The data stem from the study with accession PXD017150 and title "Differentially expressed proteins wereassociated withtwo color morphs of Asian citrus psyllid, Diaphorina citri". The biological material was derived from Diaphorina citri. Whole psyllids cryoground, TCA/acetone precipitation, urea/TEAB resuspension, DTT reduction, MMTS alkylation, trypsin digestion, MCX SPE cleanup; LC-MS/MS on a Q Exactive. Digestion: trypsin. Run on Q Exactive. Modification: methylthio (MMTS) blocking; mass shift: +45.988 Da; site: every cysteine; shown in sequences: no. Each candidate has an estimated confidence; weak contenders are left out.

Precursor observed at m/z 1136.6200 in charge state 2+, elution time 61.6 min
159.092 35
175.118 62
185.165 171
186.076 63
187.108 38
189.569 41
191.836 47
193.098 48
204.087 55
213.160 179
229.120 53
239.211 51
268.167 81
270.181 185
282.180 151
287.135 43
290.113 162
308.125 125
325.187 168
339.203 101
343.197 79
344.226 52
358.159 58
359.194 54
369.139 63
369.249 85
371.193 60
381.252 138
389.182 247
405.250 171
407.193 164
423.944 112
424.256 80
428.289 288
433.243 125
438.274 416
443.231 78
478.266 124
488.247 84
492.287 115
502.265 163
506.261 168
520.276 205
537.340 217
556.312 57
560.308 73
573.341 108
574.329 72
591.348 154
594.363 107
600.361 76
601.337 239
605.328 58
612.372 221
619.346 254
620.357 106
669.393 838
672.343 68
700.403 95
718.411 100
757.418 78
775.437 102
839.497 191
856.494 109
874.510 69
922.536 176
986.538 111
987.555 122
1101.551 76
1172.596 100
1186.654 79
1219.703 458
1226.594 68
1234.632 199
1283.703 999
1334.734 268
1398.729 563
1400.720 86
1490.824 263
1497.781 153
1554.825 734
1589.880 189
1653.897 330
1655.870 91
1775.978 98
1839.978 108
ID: LVGYSVVGVDPSIM(ox)GIGPSPAIK, 0.99
Theoretical neutral mass: 2271.2185 Da
Share of listed intensity explained: 68%
Protein match: 3-ketoacyl-CoA thiolase, mitochondrial isoform X1 (LOC103514425, A0A1S3DBF4)
Residues whose order the peaks leave open: L1-V2, S12-I13, G15-I16, P18-S19, P20-K23
Annotation: 428.289 y4, 612.372 y6, 669.393 y7, 839.497 y9, 986.538 y10, 1186.654 y12, 1283.703 y13, 1398.729 y14, 1497.781 y15, 1554.825 y16, 1653.897 y17, 1839.978 y19, 213.160 b2, 270.181 b3, 433.243 b4, 520.276 b5, 619.346 b6, 718.411 b7, 775.437 b8, 874.510 b9, 594.363 y6-H2O, 922.536 y10-CH4SO, 1219.703 y13-CH4SO, 1334.734 y14-CH4SO, 1490.824 y16-CH4SO, 502.265 b5-H2O, 601.337 b6-H2O, 700.403 b7-H2O, 757.418 b8-H2O, 856.494 b9-H2O, 185.165 a2, 405.250 a4, 591.348 a6, 187.108 internal-SV, 268.167 internal-IGP, 282.180 internal-PAI, 290.113 internal-GYS-H2O, 308.125 internal-GYS, 325.187 internal-GIGP, 343.197 internal-SVVG, 371.193 internal-VGVD, 407.193 internal-VGYS